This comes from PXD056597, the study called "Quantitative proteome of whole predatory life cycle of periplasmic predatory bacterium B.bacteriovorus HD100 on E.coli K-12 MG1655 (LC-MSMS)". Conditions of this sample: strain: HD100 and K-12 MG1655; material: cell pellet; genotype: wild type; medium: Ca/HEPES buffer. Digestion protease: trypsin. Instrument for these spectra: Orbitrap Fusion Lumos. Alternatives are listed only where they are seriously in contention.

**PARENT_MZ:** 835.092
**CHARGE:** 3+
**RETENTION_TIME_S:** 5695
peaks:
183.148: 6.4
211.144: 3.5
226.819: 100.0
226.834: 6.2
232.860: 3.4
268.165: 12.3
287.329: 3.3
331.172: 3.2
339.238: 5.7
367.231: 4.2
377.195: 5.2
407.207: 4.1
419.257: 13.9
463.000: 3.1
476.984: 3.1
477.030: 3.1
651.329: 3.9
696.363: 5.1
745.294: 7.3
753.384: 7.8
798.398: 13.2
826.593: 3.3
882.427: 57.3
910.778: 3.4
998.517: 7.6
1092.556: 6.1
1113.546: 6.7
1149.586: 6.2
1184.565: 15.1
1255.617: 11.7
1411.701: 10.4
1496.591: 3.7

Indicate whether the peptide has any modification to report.
Yes. Modification(s): a TMTpro tag on the N-terminus.

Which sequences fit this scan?
#1 [+304.2071]-NYNGEPIGVAADSIFLMMTR, probability 99%

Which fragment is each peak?
y3: 407.207
y5: 651.329
y6: 798.398
y8: 998.517
y9: 1113.546
y11: 1255.617
y13: 1411.701
b1: 419.257
b3: 696.363
b4: 753.384
b5: 882.427
b7: 1092.556
b8: 1149.586
internal PI-CO: 183.148
internal PI: 211.144
internal PIG: 268.165
internal PIGV: 367.231